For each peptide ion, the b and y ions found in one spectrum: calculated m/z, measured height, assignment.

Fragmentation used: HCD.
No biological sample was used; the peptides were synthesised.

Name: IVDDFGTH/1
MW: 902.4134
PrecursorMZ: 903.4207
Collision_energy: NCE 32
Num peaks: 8
156.077 999 y(1)
213.160 110 b(2)
257.124 430 y(2)
314.146 579 y(3)
443.214 360 b(4)
461.214 460 y(4)
576.241 240 y(5)
691.268 450 y(6)

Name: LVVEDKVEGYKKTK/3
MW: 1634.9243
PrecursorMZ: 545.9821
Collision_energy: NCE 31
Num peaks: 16
147.113 130 y(1)
213.160 250 b(2)
248.160 40 y(2)
312.228 10 b(3)
362.721 30 y(6)++
376.255 30 y(3)
504.350 20 y(4)
540.824 50 y(9)++
598.338 90 y(10)++
662.859 170 y(11)++
694.893 30 b(12)++
712.393 999 y(12)++
724.435 50 y(6)
761.927 170 y(13)++
853.478 60 y(7)
952.546 50 y(8)

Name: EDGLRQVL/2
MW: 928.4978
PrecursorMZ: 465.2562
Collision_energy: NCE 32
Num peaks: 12
132.102 903 y(1)
231.170 110 y(2)
245.077 123 b(2)
302.098 41 b(3)
350.175 55 b(6)++
515.330 452 y(4)
571.283 287 b(5)
628.414 123 y(5)
685.436 999 y(6)
699.342 397 b(6)
798.410 205 b(7)
800.462 287 y(7)

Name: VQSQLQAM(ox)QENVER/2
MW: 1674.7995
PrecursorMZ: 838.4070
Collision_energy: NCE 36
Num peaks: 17
175.119 409 y(1)
228.134 999 b(2)
304.162 238 y(2)
315.166 227 b(3)
403.230 170 y(3)
443.225 125 b(4)
517.273 443 y(4)
556.309 91 b(5)
646.315 250 y(5)
774.374 431 y(6)
902.440 34 b(8)
921.409 284 y(7)
992.447 522 y(8)
1120.505 375 y(9)
1233.589 238 y(10)
1361.648 45 y(11)
1448.680 148 y(12)

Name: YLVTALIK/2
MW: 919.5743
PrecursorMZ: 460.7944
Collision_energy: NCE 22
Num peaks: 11
147.113 30 y(1)
260.197 30 y(2)
277.155 460 b(2)
322.721 10 y(6)++
373.281 10 y(3)
376.223 40 b(3)
379.263 20 y(7)++
444.318 30 y(4)
545.366 210 y(5)
644.434 999 y(6)
757.518 140 y(7)

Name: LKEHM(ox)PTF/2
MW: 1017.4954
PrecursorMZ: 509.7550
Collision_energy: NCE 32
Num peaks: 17
166.086 749 y(1)
242.186 280 b(2)
267.134 529 y(2)
328.165 240 b(5)++
364.187 999 y(3)
371.229 150 b(3)
376.692 50 b(6)++
427.215 749 b(7)++
453.213 470 y(7)++
508.288 420 b(4)
511.222 330 y(4)
648.281 120 y(5)
655.323 679 b(5)
752.376 60 b(6)
777.324 290 y(6)
853.424 100 b(7)
905.419 270 y(7)

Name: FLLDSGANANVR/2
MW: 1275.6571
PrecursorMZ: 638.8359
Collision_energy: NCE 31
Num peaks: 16
175.119 70 y(1)
261.160 739 b(2)
274.187 30 y(2)
374.244 40 b(3)
388.230 50 y(3)
394.704 20 y(8)++
459.267 70 y(4)
489.271 40 b(4)
508.760 20 y(10)++
573.310 160 y(5)
644.347 110 y(6)
701.369 370 y(7)
788.401 759 y(8)
903.428 999 y(9)
1016.512 979 y(10)
1129.596 40 y(11)

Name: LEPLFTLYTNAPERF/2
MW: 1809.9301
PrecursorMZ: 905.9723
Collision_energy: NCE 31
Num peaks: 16
243.134 330 b(2)
322.187 100 y(2)
340.187 150 b(3)
453.271 100 b(4)
548.283 519 y(4)
600.339 80 b(5)
619.320 230 y(5)
733.363 330 y(6)
784.909 280 y(13)++
834.410 649 y(7)
997.474 999 y(8)
1110.558 480 y(9)
1211.605 769 y(10)
1358.674 569 y(11)
1471.758 90 y(12)
1568.811 260 y(13)

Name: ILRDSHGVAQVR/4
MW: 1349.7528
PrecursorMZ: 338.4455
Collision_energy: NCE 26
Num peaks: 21
175.119 272 y(1)
237.145 13 y(4)++
241.470 26 b(6)+++
260.477 39 b(7)+++
274.187 506 y(2)
361.701 169 b(6)++
375.535 26 y(10)+++
390.212 999 b(7)++
402.246 169 y(3)
413.230 480 y(11)+++
427.236 39 y(8)++
439.746 389 b(8)++
473.283 195 y(4)
475.264 234 b(9)++
498.303 52 b(4)
539.294 13 b(10)++
572.352 39 y(5)
585.336 26 b(5)
629.373 117 y(6)
722.394 26 b(6)
779.416 52 b(7)

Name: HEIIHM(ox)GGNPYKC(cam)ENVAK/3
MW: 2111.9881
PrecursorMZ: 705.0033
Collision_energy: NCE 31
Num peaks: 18
147.113 400 y(1)
218.150 340 y(2)
267.109 799 b(2)
315.672 130 b(5)++
380.193 450 b(3)
389.189 120 b(6)++
493.277 370 b(4)
503.232 999 b(9)++
554.776 639 y(9)++
668.819 140 y(12)++
720.334 480 y(6)
810.867 210 y(14)++
867.409 220 y(15)++
898.896 220 b(15)++
923.951 669 y(16)++
988.472 460 y(17)++
1005.457 210 b(9)
1108.546 549 y(9)

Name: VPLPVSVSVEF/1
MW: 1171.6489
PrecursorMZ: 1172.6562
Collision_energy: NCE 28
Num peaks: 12
197.128 375 b(2)
310.213 284 b(3)
407.265 976 b(4)
506.334 726 b(5)
593.366 545 b(6)
667.330 409 y(6)
692.434 863 b(7)
779.466 659 b(8)
863.451 999 y(8)
878.535 500 b(9)
1007.577 749 b(10)
1073.588 193 y(10)

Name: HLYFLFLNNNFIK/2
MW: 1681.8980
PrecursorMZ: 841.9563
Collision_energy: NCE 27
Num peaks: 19
147.113 50 y(1)
251.150 959 b(2)
260.197 50 y(2)
414.214 200 b(3)
561.282 140 b(4)
635.351 40 y(5)
638.827 90 b(10)++
674.366 260 b(5)
712.362 120 b(11)++
749.394 160 y(6)
821.434 100 b(6)
862.478 160 y(7)
934.519 120 b(7)
1009.547 270 y(8)
1122.631 240 y(9)
1269.699 330 y(10)
1276.647 50 b(10)
1432.762 999 y(11)
1545.846 170 y(12)

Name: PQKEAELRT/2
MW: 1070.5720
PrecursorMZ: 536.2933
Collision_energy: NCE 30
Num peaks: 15
120.066 90 y(1)
226.119 769 b(2)
276.167 90 y(2)
354.214 110 b(3)
389.251 260 y(3)
423.738 160 y(7)++
476.764 110 b(8)++
483.256 90 b(4)
487.767 150 y(8)++
518.293 90 y(4)
554.293 30 b(5)
589.330 310 y(5)
683.336 80 b(6)
718.373 549 y(6)
846.468 999 y(7)